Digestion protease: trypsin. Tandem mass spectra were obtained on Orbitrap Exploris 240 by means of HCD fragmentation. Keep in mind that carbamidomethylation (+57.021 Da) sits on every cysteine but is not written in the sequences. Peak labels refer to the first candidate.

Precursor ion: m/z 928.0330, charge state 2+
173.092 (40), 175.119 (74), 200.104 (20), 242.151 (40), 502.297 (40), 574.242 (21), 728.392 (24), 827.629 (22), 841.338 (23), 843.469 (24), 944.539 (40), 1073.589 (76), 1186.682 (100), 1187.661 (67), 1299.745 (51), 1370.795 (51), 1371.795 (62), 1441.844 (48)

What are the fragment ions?
175.12	y1 +R
502.30	y4 +LVD
944.54	y8
1073.59	y9 +E
1186.68	y10 +L
1299.75	y11 +L
1370.80	y12 +A
1441.84	y13 +A
173.09	b2 +TA
200.10	internal QA
242.15	internal LQ
1371.80	y12 isotope

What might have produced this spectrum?
TALQAALLETLLDLVDR [0.99]

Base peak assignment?
Peak m/z 1186.682 -> y10: the last 10 residues (LETLLDLVDR), charge 1+.

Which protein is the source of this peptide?
Centrosomal protein of 72 kDa (CEP72, Q9P209), residues 416 to 432.

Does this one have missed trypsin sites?
It has none.

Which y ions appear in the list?
y1, y4, y8, y9, y10, y11, y12 and y13.